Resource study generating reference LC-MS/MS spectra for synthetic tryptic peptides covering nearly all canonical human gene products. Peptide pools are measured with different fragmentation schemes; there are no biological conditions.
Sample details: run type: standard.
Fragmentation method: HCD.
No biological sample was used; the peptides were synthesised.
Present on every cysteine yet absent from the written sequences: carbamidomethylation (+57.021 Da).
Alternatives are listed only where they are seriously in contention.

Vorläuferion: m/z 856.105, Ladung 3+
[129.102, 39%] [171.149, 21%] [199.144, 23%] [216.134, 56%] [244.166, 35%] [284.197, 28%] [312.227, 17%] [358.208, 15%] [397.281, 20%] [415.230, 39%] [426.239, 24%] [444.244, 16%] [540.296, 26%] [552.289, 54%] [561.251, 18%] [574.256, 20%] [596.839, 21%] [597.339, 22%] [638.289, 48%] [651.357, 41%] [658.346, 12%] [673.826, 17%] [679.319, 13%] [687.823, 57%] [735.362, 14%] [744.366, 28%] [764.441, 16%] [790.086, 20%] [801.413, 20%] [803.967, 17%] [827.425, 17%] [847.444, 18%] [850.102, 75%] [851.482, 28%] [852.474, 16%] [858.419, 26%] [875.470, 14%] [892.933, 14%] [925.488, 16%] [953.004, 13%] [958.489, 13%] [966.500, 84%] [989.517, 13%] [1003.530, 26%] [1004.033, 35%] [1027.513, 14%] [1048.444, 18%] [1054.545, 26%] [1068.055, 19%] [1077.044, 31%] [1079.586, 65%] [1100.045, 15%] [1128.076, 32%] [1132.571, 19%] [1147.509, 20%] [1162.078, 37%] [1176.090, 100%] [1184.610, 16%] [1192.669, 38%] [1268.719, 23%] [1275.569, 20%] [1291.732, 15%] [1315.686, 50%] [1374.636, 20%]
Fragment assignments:
129.10,y1-H2O
216.13,b2
244.17,y2
358.21,y3
415.23,y4
426.24,y8²⁺
540.30,y10²⁺
552.29,y5
561.25,b5
574.26,b10²⁺
596.84,y11²⁺
597.34,y11²⁺ iso1
638.29,b11²⁺
651.36,y6
687.82,b12²⁺
735.36,b13-H2O²⁺
744.37,b13²⁺
764.44,y7
850.10,precursor-H2O³⁺
858.42,b15²⁺
892.93,b16-H2O²⁺
953.00,y17²⁺
966.50,y9
1003.53,y18²⁺
1004.03,y18²⁺ iso1
1048.44,b9
1068.06,y19²⁺
1079.59,y10
1132.57,y20²⁺
1147.51,b10
1162.08,b21²⁺
1176.09,y21²⁺
1192.67,y11
1275.57,b11
1291.73,y12
1374.64,b12
Proposed sequence: SKSEETQEEVQVLLDSLVHGNPK (very high, 99%)
Elemental formula: C109H180N30O41
Theoretical neutral mass: 2565.2922 Da
Explained intensity: 68%
Bond coverage: 18 of 22
Observed mass: 2565.293 Da
Residues the ladder does not order: S1-K2, Q7-E9, P22-K23